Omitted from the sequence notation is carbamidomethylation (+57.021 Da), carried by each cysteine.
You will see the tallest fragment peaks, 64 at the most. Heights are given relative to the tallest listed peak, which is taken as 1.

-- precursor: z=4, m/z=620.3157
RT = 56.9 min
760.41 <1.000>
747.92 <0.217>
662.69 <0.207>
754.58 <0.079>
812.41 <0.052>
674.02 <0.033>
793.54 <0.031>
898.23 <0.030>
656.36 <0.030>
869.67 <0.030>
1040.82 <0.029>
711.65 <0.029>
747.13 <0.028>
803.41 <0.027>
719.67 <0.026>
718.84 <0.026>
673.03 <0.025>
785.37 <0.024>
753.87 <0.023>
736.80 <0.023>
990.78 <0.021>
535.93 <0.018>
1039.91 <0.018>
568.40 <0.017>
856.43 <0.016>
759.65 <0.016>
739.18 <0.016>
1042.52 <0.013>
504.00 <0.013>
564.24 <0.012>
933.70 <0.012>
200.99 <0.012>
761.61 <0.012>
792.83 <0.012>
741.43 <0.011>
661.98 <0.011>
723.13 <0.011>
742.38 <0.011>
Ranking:
  TVAKVNAGDEGITSEDMKKKIDE: 0.99
Molecular formula: C103H176N28O40S
Error: +0.7 ppm
Intensity explained: 63%
Backbone bonds with an ion: 6 of 22
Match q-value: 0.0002
Marked peaks: 656.36 a7, 662.69 y11^2, 718.84 y12^2, 760.41 y6, 761.61 y6+i, 785.37 b16-H2O^2, 869.67 y15^2, 898.23 y16^2, 990.78 y18^2, 1042.52 b11

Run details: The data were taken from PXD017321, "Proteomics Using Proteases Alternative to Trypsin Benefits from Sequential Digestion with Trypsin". The sample material stems from Schizosaccharomyces pombe OY26. Conditions of this sample: strain: oy26; material: whole cell lysate; extract: in-gel digest with GluC. The protein sample was treated with Glu-C for digestion. Spectra from LTQ Orbitrap Elite, fragmentation method CID. MS2 resolution: low (0.5 m/z tolerance).